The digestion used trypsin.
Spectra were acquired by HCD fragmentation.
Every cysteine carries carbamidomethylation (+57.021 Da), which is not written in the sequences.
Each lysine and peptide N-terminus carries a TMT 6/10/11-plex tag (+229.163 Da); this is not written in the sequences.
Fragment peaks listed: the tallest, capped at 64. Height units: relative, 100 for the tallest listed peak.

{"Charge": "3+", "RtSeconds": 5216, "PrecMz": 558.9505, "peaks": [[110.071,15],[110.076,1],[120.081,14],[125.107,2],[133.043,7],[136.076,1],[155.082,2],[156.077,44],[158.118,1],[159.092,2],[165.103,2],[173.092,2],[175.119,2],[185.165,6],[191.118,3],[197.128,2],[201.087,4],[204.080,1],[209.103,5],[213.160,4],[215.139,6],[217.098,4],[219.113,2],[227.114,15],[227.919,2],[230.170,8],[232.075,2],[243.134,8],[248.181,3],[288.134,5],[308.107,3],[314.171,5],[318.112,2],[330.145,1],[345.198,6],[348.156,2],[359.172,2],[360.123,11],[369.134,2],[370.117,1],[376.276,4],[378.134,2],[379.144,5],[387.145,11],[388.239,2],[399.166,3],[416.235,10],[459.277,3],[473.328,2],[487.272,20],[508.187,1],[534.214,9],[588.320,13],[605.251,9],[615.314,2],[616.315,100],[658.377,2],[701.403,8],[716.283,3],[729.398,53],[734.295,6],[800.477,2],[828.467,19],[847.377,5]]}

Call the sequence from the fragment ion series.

The neutral mass of the precursor (m/z 558.9505, 3+) is 1673.830 Da.

From a start of water plus a proton (19.018), the y ions read from the C-terminal end:
y1 156.077: +137.059 = H
y2 227.114: +71.037 = A
y3 387.145: +160.031 = C(+57.02)
y4 534.214: +147.069 = F
y5 605.251: +71.037 = A
y6 734.295: +129.044 = E
y7 847.377: +113.082 = L/I
MH+ minus the last y ion: 827.46 = a stretch that the mass alone does not identify

With a proton (1.007) as the starting point, the b ladder from the N-terminus reads:
b1 345.198: +344.191 = D with the terminal +229.16
b2 416.235: +71.037 = A
b3 487.272: +71.037 = A
b4 616.315: +129.043 = E
b5 729.398: +113.083 = L/I
b6 828.467: +99.069 = V

Sequence matched: DAAEIVLEAFCAH (theoretical mass 1673.829 Da). The ladders do not distinguish L from I.

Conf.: confident
Fragment assignments:
m/z 110.071: imm(H)
m/z 120.081: imm(F)
m/z 133.043: imm(C(cam))
m/z 156.077: y1
m/z 173.092: int(AE-28)
m/z 185.165: int(IV-28)
m/z 191.118: int(AF-28)
m/z 201.087: int(AE)
m/z 204.080: int(CA-28)
m/z 209.103: y2-18
m/z 213.160: int(IV)
m/z 215.139: int(EI-28)
m/z 219.113: int(AF)
m/z 227.114: y2
m/z 230.170: whole tag
m/z 232.075: int(CA)
m/z 243.134: int(EI)
m/z 308.107: int(FC)
m/z 314.171: int(AEI)
m/z 330.145: int(EAF-18)
m/z 345.198: b1
m/z 348.156: int(EAF)
m/z 369.134: y3-18
m/z 379.144: int(AFC)
m/z 387.145: y3
m/z 388.239: a2
m/z 416.235: b2
m/z 459.277: a3
m/z 487.272: b3
m/z 508.187: int(EAFC)
m/z 534.214: y4
m/z 588.320: a4
m/z 605.251: y5
m/z 616.315: b4
m/z 701.403: a5
m/z 716.283: y6-18
m/z 729.398: b5
m/z 734.295: y6
m/z 800.477: a6
m/z 828.467: b6
m/z 847.377: y7